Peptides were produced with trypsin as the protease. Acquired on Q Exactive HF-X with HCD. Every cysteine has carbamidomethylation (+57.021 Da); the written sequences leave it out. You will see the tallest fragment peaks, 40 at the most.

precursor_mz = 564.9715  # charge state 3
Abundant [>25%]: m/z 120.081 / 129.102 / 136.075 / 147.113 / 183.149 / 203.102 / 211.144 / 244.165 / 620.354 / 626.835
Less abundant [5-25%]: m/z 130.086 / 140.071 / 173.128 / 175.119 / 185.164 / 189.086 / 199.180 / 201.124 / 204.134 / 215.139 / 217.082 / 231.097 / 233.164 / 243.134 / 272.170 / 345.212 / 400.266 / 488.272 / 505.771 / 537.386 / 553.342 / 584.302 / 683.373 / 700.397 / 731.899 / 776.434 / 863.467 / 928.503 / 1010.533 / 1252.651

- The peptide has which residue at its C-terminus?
  R (arginine).

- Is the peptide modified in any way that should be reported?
  No reportable modification.

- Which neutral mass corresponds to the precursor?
  Subtract 1.00728 from the m/z and multiply the result by 3: 1691.893 Da.

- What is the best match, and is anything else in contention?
  TEPILEFSGVGYKPR (prob. 99%)

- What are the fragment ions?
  [(175.12, "y1"), (272.17, "y2"), (400.27, "y3"), (620.35, "y5"), (776.43, "y7"), (863.47, "y8"), (1010.53, "y9"), (505.77, "y9++"), (1252.65, "y11"), (626.84, "y11++"), (731.90, "y13++"), (488.27, "y13+++"), (231.10, "b2"), (683.37, "b6"), (203.10, "a2"), (183.15, "internal PI-CO"), (211.14, "internal PI"), (215.14, "internal LE-CO"), (243.13, "internal LE"), (120.08, "Imm-F"), (136.08, "Imm-Y")]